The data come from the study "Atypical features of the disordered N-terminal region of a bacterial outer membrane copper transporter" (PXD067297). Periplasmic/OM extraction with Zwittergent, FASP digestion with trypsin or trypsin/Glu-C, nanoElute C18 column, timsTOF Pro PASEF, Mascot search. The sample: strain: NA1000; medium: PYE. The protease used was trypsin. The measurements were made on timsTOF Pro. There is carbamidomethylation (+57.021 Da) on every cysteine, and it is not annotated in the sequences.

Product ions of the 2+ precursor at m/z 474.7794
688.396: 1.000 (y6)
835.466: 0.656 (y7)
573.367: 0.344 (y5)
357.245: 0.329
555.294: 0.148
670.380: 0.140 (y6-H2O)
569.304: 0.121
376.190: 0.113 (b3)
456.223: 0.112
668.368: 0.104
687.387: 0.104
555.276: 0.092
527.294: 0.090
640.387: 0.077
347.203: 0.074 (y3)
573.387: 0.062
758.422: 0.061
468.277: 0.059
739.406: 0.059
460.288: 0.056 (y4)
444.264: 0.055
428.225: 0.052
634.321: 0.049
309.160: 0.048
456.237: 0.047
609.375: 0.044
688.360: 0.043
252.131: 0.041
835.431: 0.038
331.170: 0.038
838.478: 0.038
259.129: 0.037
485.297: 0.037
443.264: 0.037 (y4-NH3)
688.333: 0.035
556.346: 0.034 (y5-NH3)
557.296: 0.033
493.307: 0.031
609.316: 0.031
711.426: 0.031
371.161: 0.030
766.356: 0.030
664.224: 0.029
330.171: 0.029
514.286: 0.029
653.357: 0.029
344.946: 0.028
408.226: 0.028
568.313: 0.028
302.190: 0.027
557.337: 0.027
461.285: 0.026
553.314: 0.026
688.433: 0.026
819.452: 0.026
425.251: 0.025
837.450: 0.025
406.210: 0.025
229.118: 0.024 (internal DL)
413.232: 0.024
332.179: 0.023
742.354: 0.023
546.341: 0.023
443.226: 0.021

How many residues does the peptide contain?
Residue count: 8.

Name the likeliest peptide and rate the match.
IFDLLATR
Certainty: confident

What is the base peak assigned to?
At m/z 688.396 the ion is y6, which denotes the last 6 residues (DLLATR), charge 1+.